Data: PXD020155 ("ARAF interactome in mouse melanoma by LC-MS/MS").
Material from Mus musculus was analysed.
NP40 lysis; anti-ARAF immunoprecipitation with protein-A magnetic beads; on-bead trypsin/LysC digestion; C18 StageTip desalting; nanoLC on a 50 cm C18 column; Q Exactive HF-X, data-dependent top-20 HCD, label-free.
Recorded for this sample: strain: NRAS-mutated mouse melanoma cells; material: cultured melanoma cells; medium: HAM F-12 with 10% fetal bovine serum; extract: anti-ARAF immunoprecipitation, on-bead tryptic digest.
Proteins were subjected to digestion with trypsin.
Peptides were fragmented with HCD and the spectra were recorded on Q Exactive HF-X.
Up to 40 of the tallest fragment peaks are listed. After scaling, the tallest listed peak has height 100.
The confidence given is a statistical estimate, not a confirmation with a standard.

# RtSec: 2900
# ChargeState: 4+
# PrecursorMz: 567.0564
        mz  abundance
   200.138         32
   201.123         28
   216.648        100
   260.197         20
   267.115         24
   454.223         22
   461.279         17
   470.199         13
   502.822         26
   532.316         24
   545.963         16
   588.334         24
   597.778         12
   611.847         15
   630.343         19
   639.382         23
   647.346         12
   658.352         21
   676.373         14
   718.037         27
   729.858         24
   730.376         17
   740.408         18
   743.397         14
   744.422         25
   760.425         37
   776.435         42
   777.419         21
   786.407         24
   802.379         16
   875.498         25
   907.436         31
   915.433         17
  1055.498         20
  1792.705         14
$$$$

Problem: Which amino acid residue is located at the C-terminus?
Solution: K, lysine.

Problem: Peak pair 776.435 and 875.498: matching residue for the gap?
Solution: The spacing of 99.063 matches valine (V), whose residue mass is 99.068.

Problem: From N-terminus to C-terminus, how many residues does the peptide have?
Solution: Peptide length = 19 residues.

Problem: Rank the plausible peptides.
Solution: LSTREAQEQAYLVHIEHLK
How sure: 99%

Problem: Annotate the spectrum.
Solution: 260.197 y2 | 639.382 y5 | 776.435 y6 | 875.498 y7 | 611.847 y10++ | 740.408 y12++ | 718.037 y18+++ | 201.123 b2 | 658.352 b6 | 786.407 b7